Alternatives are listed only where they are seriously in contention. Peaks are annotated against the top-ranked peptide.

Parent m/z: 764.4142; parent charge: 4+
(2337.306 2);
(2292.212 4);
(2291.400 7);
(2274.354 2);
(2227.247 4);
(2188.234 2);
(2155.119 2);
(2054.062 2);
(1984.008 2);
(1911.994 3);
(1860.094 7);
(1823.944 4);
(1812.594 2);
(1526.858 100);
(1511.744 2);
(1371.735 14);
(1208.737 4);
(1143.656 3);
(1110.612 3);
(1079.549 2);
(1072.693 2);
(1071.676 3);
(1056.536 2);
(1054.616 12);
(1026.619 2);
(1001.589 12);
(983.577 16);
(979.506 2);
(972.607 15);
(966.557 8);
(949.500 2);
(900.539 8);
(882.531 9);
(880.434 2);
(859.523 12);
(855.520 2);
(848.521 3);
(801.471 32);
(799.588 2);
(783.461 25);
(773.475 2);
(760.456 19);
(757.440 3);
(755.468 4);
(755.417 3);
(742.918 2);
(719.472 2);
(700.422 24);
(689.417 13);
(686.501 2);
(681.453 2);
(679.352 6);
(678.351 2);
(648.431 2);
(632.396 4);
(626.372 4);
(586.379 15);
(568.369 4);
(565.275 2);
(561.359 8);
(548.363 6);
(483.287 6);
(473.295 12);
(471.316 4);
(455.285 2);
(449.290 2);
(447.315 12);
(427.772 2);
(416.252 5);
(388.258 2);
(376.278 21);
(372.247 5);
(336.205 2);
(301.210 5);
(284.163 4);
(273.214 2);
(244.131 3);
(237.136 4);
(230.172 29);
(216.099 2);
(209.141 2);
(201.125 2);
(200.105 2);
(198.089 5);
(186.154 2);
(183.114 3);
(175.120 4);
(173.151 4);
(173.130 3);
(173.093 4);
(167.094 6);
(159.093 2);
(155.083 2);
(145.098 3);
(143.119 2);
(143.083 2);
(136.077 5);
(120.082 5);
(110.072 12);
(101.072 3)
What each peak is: 101.072 [imm Q]; 110.072 [imm H]; 198.089 [internal AGS-H2O]; 216.099 [internal AGS]; 230.172 [intact tag]; 244.131 [internal TAA]; 273.214 [a(1)]; 301.210 [b(1)]; 336.205 [internal VHV]; 372.247 [b(2)]; 376.278 [y(1)]; 447.315 [y(2)]; 449.290 [internal VHVL]; 455.285 [b(3)-H2O]; 473.295 [b(3)]; 561.359 [y(3)]; 568.369 [b(4)-H2O]; 586.379 [b(4)]; 700.422 [b(5)]; 773.475 [a(6)]; 783.461 [b(6)-H2O]; 801.471 [b(6)]; 882.531 [b(7)-H2O]; 900.539 [b(7)]; 983.577 [b(8)-H2O]; 1001.589 [b(8)]; 1054.616 [b(9)-H2O]; 1143.656 [b(10)]; 1823.944 [y(16)-NH3]; 1911.994 [y(17)]; 2054.062 [y(19)]; 2155.119 [y(20)]
Plausible peptides:
  [+229.1629]-AATLNTVTAAAQC[+57.0215]GGDVHVLVAGSNAK[+229.1629]	90%
Modified residues: a TMT 6/10/11-plex tag on the N-terminus, carbamidomethylation on C13 and a TMT 6/10/11-plex tag on K27; Elemental formula: C124[13C]8H222N36[15N]2O42S; Error: -1.9 ppm; Share of listed intensity explained: 45%; Backbone bonds with an ion: 12 of 26; Protein match: Electron transfer flavoprotein subunit alpha (DDK22_13145, A0A367PLW6); Position in protein: 16-42; Observed mass: 3053.628 Da; Stretches of unproven order: A11-S24

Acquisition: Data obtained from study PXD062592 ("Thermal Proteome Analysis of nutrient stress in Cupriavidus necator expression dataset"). Biological source: Cupriavidus necator H16. Conditions of this sample: strain: H16; material: cells. The protease used was trypsin. Acquisition was done on Q Exactive. Fragment m/z values are singly charged equivalents where a charge could be assigned, and as recorded otherwise.